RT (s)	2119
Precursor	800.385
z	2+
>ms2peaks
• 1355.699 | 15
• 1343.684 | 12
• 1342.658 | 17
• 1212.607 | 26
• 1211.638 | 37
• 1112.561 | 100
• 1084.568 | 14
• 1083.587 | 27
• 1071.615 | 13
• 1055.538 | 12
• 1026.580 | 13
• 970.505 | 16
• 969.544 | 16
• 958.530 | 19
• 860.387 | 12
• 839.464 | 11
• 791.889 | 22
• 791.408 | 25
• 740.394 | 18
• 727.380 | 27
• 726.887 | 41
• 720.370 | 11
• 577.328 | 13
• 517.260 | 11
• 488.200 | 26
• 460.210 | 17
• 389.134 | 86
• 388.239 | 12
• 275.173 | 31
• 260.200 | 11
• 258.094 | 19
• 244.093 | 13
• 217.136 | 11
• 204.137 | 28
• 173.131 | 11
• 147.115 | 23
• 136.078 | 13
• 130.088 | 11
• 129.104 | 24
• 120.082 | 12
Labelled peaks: y10 = 1112.561; b3 = 389.134; y11 = 1211.638; b4 = 488.200; y1-H2O = 129.104; y1 = 147.115; b2 = 258.094; y6 = 740.394; y12 = 1342.658; a4 = 460.210; imm. Y = 136.078; y5 = 577.328; y9 = 1055.538; b8 = 860.387; y13^2+ = 720.370; y1-NH3 = 130.088; y7 = 839.464; y2 = 260.200
Call: C[+57.0215]PMVGSEVYSTEIK [99%]
Modified residues: carbamidomethylation on C1; Elemental formula: C68H110N16O24S2; Monoisotopic mass: 1598.7320 Da; Matched intensity: 53%; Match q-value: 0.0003; Protein match: RuvB-like 1 (RUVBL1, Q9Y265); Precursor neutral mass: 1598.755 Da; Termini: one end was not made by the enzyme

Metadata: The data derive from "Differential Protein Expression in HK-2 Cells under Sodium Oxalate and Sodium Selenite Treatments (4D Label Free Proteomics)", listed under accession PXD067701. Sample source (organism): Homo sapiens. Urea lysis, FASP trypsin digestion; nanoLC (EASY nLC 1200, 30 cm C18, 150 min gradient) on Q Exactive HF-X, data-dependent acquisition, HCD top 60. Sample conditions: strain: HK-2; material: cells; treatment: sodium oxalate. The digestion used trypsin. Fragmentation | HCD.